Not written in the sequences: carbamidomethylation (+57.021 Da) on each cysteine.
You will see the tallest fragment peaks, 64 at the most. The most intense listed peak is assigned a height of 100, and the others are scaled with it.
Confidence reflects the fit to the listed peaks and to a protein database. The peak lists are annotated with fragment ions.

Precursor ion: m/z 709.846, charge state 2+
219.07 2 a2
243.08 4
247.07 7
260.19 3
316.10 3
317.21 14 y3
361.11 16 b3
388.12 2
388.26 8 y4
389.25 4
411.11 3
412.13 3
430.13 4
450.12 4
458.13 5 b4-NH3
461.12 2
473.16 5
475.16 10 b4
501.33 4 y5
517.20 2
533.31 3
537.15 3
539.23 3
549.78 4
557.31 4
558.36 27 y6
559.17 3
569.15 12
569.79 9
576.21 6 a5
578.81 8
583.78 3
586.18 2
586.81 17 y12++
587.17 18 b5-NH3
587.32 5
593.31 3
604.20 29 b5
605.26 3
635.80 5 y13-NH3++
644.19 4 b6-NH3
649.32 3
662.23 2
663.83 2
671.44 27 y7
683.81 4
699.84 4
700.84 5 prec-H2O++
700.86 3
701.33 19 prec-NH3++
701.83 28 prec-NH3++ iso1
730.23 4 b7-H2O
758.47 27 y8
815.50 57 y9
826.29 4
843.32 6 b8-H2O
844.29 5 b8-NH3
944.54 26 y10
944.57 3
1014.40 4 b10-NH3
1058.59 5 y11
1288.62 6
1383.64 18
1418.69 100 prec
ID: MDNNEGSLGLAGLK (99%)
Formula: C58H99N17O22S
Share of listed intensity explained: 75%
Bonds covered: 10 of 13
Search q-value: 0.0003
Order not shown by the fragments: M1-D2, G12-K14

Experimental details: enzyme=trypsin.